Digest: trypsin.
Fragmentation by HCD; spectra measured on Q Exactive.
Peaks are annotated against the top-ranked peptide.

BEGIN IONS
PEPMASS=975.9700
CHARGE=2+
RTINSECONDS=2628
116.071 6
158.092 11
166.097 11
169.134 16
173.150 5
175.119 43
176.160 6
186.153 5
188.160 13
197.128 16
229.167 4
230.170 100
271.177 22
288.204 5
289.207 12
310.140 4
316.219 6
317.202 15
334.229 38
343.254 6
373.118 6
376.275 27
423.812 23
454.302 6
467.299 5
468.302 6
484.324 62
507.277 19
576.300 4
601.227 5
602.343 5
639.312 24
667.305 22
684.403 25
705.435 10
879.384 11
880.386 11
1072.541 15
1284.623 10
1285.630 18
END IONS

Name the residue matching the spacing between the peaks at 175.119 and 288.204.
Between the peaks lies a gap of 113.085, matching leucine or isoleucine (L/I), for which the residue mass is 113.084.

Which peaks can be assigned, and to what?
y1 +R at 175.119, y2 +I at 288.204, y4 +PV at 484.324, y6 +AE at 684.403, y9 +C[Carbamidomethyl]VE at 1072.541, y11 +PD at 1284.623, b1 +[TMT6plex]-S at 317.202, b2 +W[Trp->Kynurenin] at 507.277, b3 +C[Carbamidomethyl] at 667.305, b5 +PD at 879.384, y1-NH3 at 158.092, y2-NH3 at 271.177, y4-NH3 at 467.299, a1 at 289.207, a3 at 639.312, internal PV-CO at 169.134, internal PV at 197.128, internal C[Carbamidomethyl]PD at 373.118, internal PDC[Carbamidomethyl]VE at 601.227, whole tag at 230.170, b5 isotope at 880.386

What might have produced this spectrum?
[TMT6plex]-SW[Trp->Kynurenin]C[Carbamidomethyl]PDC[Carbamidomethyl]VEAEPVIR
Reliability: fairly confident

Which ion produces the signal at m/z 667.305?
m/z 667.305 is assigned as b3, that is, the first 3 residues (SWC), charge 1+.

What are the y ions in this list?
y1, y2, y4, y6, y9 and y11.

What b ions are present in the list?
b1, b2, b3 and b5.

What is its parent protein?
Thioredoxin domain-containing protein 17 (Txndc17, Q9CQM5), residues 41 to 54.